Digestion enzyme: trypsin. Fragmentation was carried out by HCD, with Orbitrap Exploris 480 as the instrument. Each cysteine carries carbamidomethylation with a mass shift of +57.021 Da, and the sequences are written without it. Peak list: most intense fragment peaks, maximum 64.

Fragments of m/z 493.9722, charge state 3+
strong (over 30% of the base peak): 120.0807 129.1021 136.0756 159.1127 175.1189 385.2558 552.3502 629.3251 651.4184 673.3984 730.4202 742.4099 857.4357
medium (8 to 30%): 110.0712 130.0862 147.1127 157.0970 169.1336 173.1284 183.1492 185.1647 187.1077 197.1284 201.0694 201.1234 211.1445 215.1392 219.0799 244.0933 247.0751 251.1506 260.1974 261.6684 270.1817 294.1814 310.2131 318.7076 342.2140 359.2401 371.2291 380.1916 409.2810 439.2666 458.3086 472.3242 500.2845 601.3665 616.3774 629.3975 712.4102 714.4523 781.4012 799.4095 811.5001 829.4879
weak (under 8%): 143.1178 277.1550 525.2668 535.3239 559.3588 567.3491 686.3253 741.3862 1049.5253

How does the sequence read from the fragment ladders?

Precursor m/z 493.9722 at 3+ works out to 1478.895 Da neutral mass.

Starting from water plus a proton (19.018), the y series reads from the C-terminus:
y1 175.1189: +156.1011 = R
y3 359.2401: +184.1212 = a mass that would fit A + L/I
y4 458.3086: +99.0685 = V
y5 559.3588: +101.0502 = T
y6 616.3774: +57.0186 = G
y7 673.3984: +57.0210 = G
y8 730.4202: +57.0218 = G
y9 829.4879: +99.0677 = V
From the final y ion to the full peptide (MH+): 650.41 = an unread stretch

With a proton (1.007) as the starting point, the b ladder from the N-terminus reads:
b ion 439.2666: +438.2593 = an unread stretch
b ion 552.3502: +113.0836 = L/I
b ion 651.4184: +99.0682 = V

Combined: (438.2593 Da)LVVGGGTV(184.1212 Da)R. These steps give only the mass of each gap. L is written for L/I.

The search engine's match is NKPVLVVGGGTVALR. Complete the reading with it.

438.2593 = NKPV (calculated 438.259)
184.1212 = AL (calculated 184.121)
The whole peptide comes to 1478.893 Da, against 1478.895 measured.

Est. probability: 99%
Interpreted peaks: 175.1189: y1, 359.2401: y3, 458.3086: y4, 559.3588: y5, 616.3774: y6, 673.3984: y7, 730.4202: y8, 829.4879: y9, 439.2666: b4, 552.3502: b5, 651.4184: b6, 342.2140: y3-NH3, 712.4102: y8-H2O, 535.3239: b5-NH3, 310.2131: internal PVL, 409.2810: internal PVLV